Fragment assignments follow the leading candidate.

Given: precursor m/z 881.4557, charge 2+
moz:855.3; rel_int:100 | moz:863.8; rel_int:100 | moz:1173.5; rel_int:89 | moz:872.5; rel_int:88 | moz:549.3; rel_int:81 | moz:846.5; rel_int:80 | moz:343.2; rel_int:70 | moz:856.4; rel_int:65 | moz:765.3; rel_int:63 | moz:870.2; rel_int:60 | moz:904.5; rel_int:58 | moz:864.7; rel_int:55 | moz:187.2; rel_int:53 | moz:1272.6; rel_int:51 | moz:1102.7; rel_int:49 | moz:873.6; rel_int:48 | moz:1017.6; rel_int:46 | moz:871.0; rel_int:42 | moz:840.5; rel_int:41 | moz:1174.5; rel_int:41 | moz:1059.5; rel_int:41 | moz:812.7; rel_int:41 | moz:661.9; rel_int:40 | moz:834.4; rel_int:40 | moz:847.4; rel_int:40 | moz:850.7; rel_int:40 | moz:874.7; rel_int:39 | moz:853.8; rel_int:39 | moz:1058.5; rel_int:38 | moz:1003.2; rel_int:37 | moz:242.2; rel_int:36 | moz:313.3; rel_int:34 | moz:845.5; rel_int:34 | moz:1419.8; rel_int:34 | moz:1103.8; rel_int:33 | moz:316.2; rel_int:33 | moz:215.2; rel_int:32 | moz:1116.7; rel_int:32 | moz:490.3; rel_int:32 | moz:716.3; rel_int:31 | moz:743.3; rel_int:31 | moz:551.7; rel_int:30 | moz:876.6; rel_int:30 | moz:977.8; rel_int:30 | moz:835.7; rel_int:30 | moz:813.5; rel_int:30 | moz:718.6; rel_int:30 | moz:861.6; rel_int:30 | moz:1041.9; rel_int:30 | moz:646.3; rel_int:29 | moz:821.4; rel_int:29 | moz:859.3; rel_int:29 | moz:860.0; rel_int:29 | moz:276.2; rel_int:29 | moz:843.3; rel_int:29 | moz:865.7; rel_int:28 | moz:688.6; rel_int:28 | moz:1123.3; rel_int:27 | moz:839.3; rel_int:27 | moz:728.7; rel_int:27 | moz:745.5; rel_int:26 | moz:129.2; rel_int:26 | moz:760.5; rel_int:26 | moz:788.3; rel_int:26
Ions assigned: -
Leading candidate: unknown
Measured neutral mass: 1760.897 Da

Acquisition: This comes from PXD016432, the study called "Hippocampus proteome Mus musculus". Organism(s): Mus musculus. Protease for the digest: trypsin. Instrument and fragmentation method: Orbitrap Fusion ETD, HCD. Fragment tolerance: 0.5 m/z.